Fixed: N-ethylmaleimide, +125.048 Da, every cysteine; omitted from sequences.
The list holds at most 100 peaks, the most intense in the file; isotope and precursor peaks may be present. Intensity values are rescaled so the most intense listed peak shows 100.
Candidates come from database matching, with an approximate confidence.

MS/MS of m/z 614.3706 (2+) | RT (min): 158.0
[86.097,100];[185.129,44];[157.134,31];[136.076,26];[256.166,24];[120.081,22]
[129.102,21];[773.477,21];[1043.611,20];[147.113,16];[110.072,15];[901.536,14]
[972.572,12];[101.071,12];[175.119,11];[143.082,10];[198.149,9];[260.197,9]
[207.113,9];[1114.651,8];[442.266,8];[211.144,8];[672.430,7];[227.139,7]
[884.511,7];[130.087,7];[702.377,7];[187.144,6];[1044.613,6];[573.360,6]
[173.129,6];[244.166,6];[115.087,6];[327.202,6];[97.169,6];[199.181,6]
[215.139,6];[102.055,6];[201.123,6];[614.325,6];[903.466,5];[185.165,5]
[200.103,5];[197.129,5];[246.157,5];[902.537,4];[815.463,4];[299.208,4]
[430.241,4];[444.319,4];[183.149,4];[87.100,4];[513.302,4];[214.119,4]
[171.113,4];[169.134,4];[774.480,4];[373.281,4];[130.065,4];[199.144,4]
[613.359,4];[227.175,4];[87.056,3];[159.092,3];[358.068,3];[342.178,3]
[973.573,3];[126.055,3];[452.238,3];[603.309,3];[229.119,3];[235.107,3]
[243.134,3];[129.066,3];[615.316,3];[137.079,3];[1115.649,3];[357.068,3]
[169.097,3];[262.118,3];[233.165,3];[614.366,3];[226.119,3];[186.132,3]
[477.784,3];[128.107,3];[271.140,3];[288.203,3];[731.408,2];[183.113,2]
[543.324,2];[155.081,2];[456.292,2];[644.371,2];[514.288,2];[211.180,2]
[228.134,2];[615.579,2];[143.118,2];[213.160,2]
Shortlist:
* IAAAQTVEAILK [99%]
Modifications: none
Formula: C55H98N14O17
Calculated monoisotopic mass: 1226.7234 Da
Precursor mass error: +2.6 ppm
Backbone bonds with an ion: 11 of 11
Peak assignments:
86.10: imm(L/I)
87.10: imm(L/I) 13C
101.07: imm(Q)
102.06: imm(E)
115.09: internal AA-28
129.10: y1-18
130.09: y1-17
143.08: internal AA
147.11: y1
157.13: a2
173.13: internal TV-28
183.11: internal TV-18
185.13: b2
186.13: b2 13C
199.18: internal IL-28
200.10: internal AQ
201.12: internal TV
214.12: internal AAA
227.18: internal IL
229.12: internal VE
256.17: b3
260.20: y2
271.14: internal AAQ
299.21: a4
327.20: b4
342.18: internal AAAQ
373.28: y3
442.27: y8-18(2+)
444.32: y4
477.78: y9-18(2+)
513.30: y10-18(2+)
573.36: y5
614.37: p(2+)
672.43: y6
773.48: y7
774.48: y7 13C
884.51: y8-17
901.54: y8
902.54: y8 13C
972.57: y9
973.57: y9 13C
1043.61: y10
1044.61: y10 13C
1114.65: y11
1115.65: y11 13C

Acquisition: This one is from Drosophila melanogaster. Recorded for this sample: strain: S2R+; material: cells; genotype: control knockdown (lacZ dsRNA). The digesting enzyme was trypsin. For these measurements the instrument was Q Exactive Plus and fragmentation was done by HCD.